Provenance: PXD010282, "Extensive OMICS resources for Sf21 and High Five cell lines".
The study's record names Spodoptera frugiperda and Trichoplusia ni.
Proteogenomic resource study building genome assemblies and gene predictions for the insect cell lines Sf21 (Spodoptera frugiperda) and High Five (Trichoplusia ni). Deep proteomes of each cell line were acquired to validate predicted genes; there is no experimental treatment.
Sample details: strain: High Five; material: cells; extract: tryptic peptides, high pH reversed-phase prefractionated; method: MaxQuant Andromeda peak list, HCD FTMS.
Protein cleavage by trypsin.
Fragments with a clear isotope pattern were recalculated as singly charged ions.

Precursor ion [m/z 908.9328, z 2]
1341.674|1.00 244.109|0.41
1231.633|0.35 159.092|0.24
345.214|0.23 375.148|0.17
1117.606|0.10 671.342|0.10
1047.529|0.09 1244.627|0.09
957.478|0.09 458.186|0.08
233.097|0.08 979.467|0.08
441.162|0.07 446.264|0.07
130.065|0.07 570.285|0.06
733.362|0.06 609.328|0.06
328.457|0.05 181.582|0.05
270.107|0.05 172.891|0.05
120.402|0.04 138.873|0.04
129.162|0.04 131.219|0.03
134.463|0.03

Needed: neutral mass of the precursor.
A neutral mass of 1815.851 Da follows from (m/z − 1.00728) × 2.

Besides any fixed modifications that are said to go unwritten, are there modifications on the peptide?
Negative.

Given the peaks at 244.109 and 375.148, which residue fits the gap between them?
gap=131.039; residue=methionine (M); residue mass=131.040

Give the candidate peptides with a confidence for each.
1. WGMTPSTVNAYYTPTK | 99%

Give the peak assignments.
159.092: Imm-W; 233.097: internal-MT; 244.109: b2; 345.214: y3; 375.148: b3; 446.264: y4; 458.186: b4-H2O; 570.285: y10-H2O++; 609.328: y5; 671.342: y12++; 957.478: y8; 1244.627: y11; 1341.674: y12

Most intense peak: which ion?
The peak at m/z 1341.674 comes from y12, that is, the last 12 residues (PSTVNAYYTPTK), charge 1+.

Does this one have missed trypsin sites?
Count: 0.

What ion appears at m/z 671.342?
The ion at m/z 671.342 is y12++, corresponding to the last 12 residues (PSTVNAYYTPTK), charge 2+.